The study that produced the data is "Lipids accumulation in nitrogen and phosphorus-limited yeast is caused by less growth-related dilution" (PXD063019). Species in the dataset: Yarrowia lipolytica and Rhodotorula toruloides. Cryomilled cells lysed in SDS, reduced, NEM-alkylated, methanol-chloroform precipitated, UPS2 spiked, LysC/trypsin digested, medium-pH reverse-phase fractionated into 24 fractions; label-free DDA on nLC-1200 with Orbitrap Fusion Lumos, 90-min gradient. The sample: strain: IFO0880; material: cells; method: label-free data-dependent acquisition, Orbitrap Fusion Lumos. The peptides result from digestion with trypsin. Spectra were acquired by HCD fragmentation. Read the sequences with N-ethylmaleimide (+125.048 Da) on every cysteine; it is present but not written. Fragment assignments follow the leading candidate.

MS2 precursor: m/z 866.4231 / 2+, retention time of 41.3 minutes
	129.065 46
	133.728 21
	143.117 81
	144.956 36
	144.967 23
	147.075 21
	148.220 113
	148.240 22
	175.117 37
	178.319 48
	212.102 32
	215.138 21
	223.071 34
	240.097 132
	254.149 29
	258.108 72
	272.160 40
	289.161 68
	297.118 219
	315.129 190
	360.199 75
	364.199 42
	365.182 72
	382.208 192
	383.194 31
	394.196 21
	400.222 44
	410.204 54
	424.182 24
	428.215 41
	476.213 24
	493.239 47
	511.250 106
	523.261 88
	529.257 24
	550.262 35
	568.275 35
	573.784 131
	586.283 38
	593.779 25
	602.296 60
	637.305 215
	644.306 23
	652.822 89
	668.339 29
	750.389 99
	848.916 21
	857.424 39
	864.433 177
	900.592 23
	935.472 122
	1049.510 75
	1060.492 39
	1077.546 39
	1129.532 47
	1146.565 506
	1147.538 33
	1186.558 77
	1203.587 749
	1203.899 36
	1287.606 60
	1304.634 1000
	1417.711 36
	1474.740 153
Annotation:
m/z 175.117: y1 +R
m/z 289.161: y2 +N
m/z 360.199: y3 +A
m/z 523.261: y4 +Y
m/z 637.305: y5 +N
m/z 750.389: y6 +I
m/z 864.433: y7 +N
m/z 935.472: y8 +A
m/z 1049.510: y9 +N
m/z 1146.565: y10 +P
m/z 573.784: y10^2
m/z 1203.587: y11 +G
m/z 602.296: y11^2
m/z 1304.634: y12 +T
m/z 652.822: y12^2
m/z 1417.711: y13 +I
m/z 1474.740: y14 +G
m/z 258.108: b2 +EQ
m/z 315.129: b3 +G
m/z 428.215: b4 +I
m/z 529.257: b5 +T
m/z 586.283: b6 +G
m/z 1129.532: y10-NH3
m/z 1186.558: y11-NH3
m/z 593.779: y11-NH3^2
m/z 1287.606: y12-NH3
m/z 644.306: y12-NH3^2
m/z 240.097: b2-H2O
m/z 297.118: b3-H2O
m/z 410.204: b4-H2O
m/z 511.250: b5-H2O
m/z 568.275: b6-H2O
m/z 400.222: a4
m/z 857.424: precursor-H2O^2
m/z 212.102: int PN
m/z 215.138: int IT
m/z 254.149: int GIT-H2O
m/z 272.160: int GIT
Assignment: EQGITGPNANINYANR [0.99]
Mods: none | Chemical formula: C72H114N24O26 | Error: -1.1 ppm | Bonds covered: 14 of 15 | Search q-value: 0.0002 | Observed mass: 1730.832 Da | Order taken from the database: E1-Q2